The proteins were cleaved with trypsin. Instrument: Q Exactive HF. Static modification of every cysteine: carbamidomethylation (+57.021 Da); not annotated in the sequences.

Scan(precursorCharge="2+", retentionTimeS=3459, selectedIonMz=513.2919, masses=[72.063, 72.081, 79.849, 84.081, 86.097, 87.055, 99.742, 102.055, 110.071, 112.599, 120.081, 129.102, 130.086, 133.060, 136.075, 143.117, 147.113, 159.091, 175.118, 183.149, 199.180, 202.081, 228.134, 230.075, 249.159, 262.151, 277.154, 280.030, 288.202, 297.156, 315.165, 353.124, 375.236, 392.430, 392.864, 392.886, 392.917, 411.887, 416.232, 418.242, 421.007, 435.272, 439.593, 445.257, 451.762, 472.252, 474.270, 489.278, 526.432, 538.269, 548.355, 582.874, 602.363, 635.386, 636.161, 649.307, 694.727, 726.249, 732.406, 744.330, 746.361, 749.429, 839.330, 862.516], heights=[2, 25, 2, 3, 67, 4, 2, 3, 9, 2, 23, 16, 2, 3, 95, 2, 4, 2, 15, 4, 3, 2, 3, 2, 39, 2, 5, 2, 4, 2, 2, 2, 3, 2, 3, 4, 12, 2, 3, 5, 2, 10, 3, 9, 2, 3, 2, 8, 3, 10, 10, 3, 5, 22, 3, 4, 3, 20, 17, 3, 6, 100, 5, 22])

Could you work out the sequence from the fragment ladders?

The precursor sits at m/z 513.2919 with charge 2+, so the neutral mass is 1024.569 Da.

y ladder (C-terminus first), start = water + proton (19.018):
y1 175.118: +156.100 = R
y2 288.202: +113.084 = L/I
y3 435.272: +147.070 = F
y4 548.355: +113.083 = L/I
y5 635.386: +87.031 = S
y6 749.429: +114.043 = N
y7 862.516: +113.087 = L/I
Step from the final y ion to the whole peptide (MH+): 163.06 = Y

Peptide matched to the spectrum: YLNSIFLR, computed mass 1024.571 Da. Caveat: nothing in these steps tells L from I.

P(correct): 99%
Peak annotations:
86.10,imm L/I
87.06,imm N
120.08,imm F
136.08,imm Y
175.12,y1
202.08,NS internal
228.13,LN internal
249.16,a2
277.15,b2
288.20,y2
297.16,LNS-H2O internal
315.17,LNS internal
418.24,y3-NH3
435.27,y3
548.36,y4
635.39,y5
732.41,y6-NH3
749.43,y6
862.52,y7